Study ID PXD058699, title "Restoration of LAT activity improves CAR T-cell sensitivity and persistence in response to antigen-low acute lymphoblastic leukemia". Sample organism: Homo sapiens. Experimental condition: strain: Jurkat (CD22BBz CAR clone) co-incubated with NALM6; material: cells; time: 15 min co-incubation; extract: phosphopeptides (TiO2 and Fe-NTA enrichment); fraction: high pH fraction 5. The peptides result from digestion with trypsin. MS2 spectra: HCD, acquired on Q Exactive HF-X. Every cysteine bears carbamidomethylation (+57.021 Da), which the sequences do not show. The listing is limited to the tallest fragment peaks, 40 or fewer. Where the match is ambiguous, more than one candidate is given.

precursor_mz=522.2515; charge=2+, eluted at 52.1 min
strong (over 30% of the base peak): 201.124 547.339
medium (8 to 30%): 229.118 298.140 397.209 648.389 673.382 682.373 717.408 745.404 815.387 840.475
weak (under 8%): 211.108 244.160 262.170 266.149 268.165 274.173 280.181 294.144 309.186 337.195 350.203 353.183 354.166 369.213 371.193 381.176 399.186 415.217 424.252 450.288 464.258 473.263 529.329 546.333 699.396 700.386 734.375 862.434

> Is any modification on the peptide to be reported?
Yes. Present: phosphorylation on S3 and a SILAC label on K9.

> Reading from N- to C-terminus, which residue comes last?
Lysine, K.

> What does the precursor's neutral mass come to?
First m/z − 1.00728, then × 2: 1042.488 Da.

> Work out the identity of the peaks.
[(201.124, "a2"), (211.108, "b2-H2O"), (229.118, "b2"), (262.170, "y2-H2O"), (268.165, "internal PGL"), (274.173, "y5²⁺"), (280.181, "y2"), (298.140, "b3-H3PO4"), (369.213, "internal TPGL"), (397.209, "internal PGLE"), (399.186, "b4-H3PO4"), (450.288, "y4"), (473.263, "precursor-H3PO4²⁺"), (529.329, "y5-H2O"), (547.339, "y5"), (648.389, "y6"), (717.408, "y7-H3PO4"), (815.387, "y7")]

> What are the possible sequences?
DLS(+79.97)TPGLEK(+4.03)
Match probability: 98%